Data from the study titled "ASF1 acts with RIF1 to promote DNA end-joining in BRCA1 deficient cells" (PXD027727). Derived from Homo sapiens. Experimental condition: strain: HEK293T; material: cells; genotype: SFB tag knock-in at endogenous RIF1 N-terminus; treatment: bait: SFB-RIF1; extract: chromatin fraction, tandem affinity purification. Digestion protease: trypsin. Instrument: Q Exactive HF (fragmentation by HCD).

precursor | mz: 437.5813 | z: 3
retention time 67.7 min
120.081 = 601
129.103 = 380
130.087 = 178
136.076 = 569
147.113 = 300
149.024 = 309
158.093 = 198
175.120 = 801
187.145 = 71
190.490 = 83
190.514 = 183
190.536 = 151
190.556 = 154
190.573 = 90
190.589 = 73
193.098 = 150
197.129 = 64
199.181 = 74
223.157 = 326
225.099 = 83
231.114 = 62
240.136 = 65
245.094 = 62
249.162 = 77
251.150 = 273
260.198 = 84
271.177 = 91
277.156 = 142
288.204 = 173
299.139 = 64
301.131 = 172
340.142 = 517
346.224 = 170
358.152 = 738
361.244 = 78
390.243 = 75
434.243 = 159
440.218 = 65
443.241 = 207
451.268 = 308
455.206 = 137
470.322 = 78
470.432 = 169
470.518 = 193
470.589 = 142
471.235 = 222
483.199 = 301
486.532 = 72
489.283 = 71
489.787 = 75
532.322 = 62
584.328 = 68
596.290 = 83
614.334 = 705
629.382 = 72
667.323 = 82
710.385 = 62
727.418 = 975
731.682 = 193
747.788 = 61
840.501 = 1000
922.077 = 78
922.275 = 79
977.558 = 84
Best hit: IGYHLLYYLR
Match probability: 99%
Calculated monoisotopic mass: 1309.7183 Da; Matched intensity: 57%; Taxon: Homo sapiens; Observed mass: 1309.722 Da; Order taken from the database: I1-Y3
Ions assigned:
ion	m/z
immonium Y	136.076
y1-17	158.093
y1	175.120
int HL-28	223.157
int LY-28	249.162
int HL	251.150
y2-17	271.177
int LY	277.156
y2	288.204
int YH	301.131
int GYH	358.152
int LLY	390.243
y3-17	434.243
int LYY	440.218
a4	443.241
y3	451.268
b4	471.235
y7^2	489.283
y7^2 isotope	489.787
b5	584.328
y4	614.334
y5-17	710.385
y5	727.418
y6	840.501
y7	977.558